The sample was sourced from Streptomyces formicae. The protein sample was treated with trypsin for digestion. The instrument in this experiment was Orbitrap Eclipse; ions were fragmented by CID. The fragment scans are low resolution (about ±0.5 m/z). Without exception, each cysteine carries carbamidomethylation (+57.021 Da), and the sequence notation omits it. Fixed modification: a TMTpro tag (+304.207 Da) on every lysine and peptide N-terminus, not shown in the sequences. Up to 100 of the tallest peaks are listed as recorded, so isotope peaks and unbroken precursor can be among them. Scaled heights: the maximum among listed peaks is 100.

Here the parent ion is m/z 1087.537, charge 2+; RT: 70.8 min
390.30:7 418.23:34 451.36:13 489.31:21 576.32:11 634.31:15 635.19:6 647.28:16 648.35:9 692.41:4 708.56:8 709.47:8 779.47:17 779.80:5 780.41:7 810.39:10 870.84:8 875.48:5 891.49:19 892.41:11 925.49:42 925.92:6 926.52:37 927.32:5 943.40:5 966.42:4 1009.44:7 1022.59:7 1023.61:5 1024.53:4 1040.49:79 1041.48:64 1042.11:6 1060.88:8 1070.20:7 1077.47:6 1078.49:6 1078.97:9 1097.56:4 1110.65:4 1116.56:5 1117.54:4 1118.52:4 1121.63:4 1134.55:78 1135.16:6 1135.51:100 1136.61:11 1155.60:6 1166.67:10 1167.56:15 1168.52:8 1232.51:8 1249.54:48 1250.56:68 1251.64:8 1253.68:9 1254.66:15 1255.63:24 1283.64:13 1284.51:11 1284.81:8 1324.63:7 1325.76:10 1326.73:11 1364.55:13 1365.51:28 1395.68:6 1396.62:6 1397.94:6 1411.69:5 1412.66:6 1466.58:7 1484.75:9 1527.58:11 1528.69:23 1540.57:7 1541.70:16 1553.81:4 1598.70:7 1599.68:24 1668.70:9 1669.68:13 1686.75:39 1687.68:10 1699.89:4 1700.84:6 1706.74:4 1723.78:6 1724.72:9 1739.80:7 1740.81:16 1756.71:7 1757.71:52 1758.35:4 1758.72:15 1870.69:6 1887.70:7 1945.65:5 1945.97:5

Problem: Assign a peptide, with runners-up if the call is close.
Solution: {"LASAYDDGGEQEQAFLR": "secure"}

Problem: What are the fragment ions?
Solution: y5 at 634.31 | y7 at 891.49 | y9 at 1077.47 | y10 at 1134.55 | y11 at 1249.54 | y12 at 1364.55 | y13 at 1527.58 | y14 at 1598.70 | y16 at 1756.71 | b1 at 418.23 | b2 at 489.31 | b3 at 576.32 | b4 at 647.28 | b5 at 810.39 | b6 at 925.49 | b7 at 1040.49 | b8 at 1097.56 | b10 at 1283.64 | b11 at 1411.69 | b12 at 1540.57 | b13 at 1668.70 | b14 at 1739.80 | y10-H2O at 1116.56 | y11-NH3 at 1232.51 | b7-H2O at 1022.59 | a1 at 390.30 | a10 at 1255.63 | y5 13C at 635.19 | y7 13C at 892.41 | b7-H2O 13C at 1023.61 | b7 13C at 1041.48 | b10 13C at 1284.51

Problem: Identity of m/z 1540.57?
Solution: What appears at m/z 1540.57 is b12, namely the first 12 residues (LASAYDDGGEQE), charge 1+.